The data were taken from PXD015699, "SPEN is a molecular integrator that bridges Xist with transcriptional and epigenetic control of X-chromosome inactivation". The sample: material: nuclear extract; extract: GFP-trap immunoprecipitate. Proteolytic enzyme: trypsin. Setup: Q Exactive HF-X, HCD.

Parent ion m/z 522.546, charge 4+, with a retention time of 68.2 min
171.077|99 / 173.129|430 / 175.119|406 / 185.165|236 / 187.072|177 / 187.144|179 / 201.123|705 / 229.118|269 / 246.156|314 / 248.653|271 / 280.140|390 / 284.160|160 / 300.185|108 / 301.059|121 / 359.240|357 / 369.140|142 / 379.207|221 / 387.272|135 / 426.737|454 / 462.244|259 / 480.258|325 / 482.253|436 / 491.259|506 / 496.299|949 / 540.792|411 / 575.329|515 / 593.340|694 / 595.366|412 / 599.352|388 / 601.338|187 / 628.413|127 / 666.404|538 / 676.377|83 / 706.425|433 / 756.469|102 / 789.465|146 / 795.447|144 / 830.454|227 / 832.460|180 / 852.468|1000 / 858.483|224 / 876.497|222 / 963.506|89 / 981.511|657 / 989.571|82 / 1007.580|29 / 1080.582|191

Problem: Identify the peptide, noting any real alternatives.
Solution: AAHVTLLTSLVEGEAVHLAR
Confidence in the match: secure

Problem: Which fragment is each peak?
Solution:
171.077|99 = ? / 173.129|430 = int VT-CO / 175.119|406 = y1 / 185.165|236 = ? / 187.072|177 = int EG / 187.144|179 = ? / 201.123|705 = int VT / 229.118|269 = int VE / 246.156|314 = y2 / 248.653|271 = y4++ / 280.140|390 = b3 / 284.160|160 = ? / 300.185|108 = ? / 301.059|121 = ? / 359.240|357 = y3 / 369.140|142 = ? / 379.207|221 = b4 / 387.272|135 = ? / 426.737|454 = y8++ / 462.244|259 = b5-H2O / 480.258|325 = b5 / 482.253|436 = y9-H2O++ / 491.259|506 = y9++ / 496.299|949 = y4 / 540.792|411 = y10++ / 575.329|515 = b6-H2O / 593.340|694 = b6 / 595.366|412 = y5 / 599.352|388 = ? / 601.338|187 = ? / 628.413|127 = ? / 666.404|538 = y6 / 676.377|83 = ? / 706.425|433 = b7 / 756.469|102 = ? / 789.465|146 = b8-H2O / 795.447|144 = y7 / 830.454|227 = ? / 832.460|180 = ? / 852.468|1000 = y8 / 858.483|224 = ? / 876.497|222 = b9-H2O / 963.506|89 = y9-H2O / 981.511|657 = y9 / 989.571|82 = b10-H2O / 1007.580|29 = b10 / 1080.582|191 = y10

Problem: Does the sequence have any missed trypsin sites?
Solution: No site was missed.